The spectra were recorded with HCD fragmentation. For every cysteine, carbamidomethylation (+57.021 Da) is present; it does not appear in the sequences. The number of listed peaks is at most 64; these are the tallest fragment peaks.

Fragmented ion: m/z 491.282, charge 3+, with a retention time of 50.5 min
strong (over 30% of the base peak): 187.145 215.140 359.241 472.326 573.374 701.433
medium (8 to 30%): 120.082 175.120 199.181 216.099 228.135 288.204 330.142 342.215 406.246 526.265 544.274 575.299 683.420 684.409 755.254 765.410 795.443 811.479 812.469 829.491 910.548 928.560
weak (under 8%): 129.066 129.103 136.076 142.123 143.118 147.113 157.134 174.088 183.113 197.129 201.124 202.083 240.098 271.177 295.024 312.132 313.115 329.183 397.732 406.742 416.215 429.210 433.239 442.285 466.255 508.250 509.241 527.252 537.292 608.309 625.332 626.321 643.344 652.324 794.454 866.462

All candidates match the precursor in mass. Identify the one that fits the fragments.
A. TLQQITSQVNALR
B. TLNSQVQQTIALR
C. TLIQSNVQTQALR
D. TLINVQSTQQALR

Final answer: B, TLNSQVQQTIALR.

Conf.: very high, 99%
Matched peaks:
int. NS-CO: 174.09
y1: 175.12
a2: 187.15
b2-H2O: 197.13
int. NS: 202.08
b2: 215.14
int. SQ: 216.10
int. LN: 228.14
y2-NH3: 271.18
y2: 288.20
int. NSQ-H2O: 312.13
b3: 329.18
int. NSQ: 330.14
y3-NH3: 342.22
y3: 359.24
y7-H2O^2+: 406.25
b4: 416.22
int. NSQV: 429.21
y4: 472.33
b5-H2O: 526.27
b5-NH3: 527.25
b5: 544.27
y5: 573.37
b6-H2O: 625.33
b6-NH3: 626.32
b6: 643.34
y6-H2O: 683.42
y6-NH3: 684.41
y6: 701.43
y7-H2O: 811.48
y7-NH3: 812.47
y7: 829.49
y8-H2O: 910.55
y8: 928.56